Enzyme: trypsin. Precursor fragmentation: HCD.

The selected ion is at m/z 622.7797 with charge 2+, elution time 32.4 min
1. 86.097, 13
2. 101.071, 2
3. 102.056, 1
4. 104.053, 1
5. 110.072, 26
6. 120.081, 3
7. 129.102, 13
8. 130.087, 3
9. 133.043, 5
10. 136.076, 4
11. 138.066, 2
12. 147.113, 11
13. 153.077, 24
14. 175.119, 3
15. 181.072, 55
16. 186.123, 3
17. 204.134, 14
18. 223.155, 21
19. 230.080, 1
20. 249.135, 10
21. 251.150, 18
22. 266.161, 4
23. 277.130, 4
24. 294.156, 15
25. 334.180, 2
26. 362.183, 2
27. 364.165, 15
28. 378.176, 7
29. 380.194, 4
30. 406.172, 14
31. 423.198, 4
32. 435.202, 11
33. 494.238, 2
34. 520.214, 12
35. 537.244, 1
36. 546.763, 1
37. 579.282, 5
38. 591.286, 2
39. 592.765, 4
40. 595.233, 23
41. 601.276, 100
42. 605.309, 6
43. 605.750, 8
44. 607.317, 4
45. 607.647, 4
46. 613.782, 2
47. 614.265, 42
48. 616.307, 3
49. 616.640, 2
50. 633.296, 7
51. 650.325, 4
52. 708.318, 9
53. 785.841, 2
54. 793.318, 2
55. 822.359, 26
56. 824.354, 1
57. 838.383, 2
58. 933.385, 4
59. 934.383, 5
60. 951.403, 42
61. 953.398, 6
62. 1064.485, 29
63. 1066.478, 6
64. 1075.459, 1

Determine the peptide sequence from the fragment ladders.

Precursor m/z = 622.7797, charge = 2+, neutral mass = 1243.545 Da.

From the C-terminus, the y series, with water plus one proton (19.018) as its origin:
y1 147.113: +128.095 = K
y2 204.134: +57.021 = G
y3 364.165: +160.031 = C(+57.02)
y4 435.202: +71.037 = A
y5 595.233: +160.031 = C(+57.02)
y6 708.318: +113.085 = L/I
y7 822.359: +114.041 = N
y8 951.403: +129.044 = E
y9 1064.485: +113.082 = L/I
From: last y ion; to: whole peptide (MH+); difference: 180.07 = H with the terminal +43.01

Stepping through the b ions from the N-terminus, beginning from a proton (1.007):
b1 181.072: +180.065 = H with the terminal +43.01
b2 294.156: +113.084 = L/I
b3 423.198: +129.042 = E
b4 537.244: +114.046 = N
b5 650.325: +113.081 = L/I

Matched peptide: [+43.0058]-HIENIC[+57.0215]AC[+57.0215]GK. Calculated mass: 1243.544 Da. Caveat: nothing in these steps tells L from I.

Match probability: 99%
Explained peaks: 86.097 -> imm(L/I), 102.056 -> imm(E), 110.072 -> imm(H), 129.102 -> y1-H2O, 130.087 -> y1-NH3, 133.043 -> imm(C(cam)), 147.113 -> y1, 153.077 -> a1, 181.072 -> b1, 186.123 -> y2-H2O, 204.134 -> y2, 266.161 -> a2, 294.156 -> b2, 364.165 -> y3, 423.198 -> b3, 435.202 -> y4, 520.214 -> b4-NH3, 537.244 -> b4, 595.233 -> y5, 614.265 -> precursor-NH3 2+, 633.296 -> b5-NH3, 650.325 -> b5, 708.318 -> y6, 822.359 -> y7, 933.385 -> y8-H2O, 934.383 -> y8-NH3, 951.403 -> y8, 1064.485 -> y9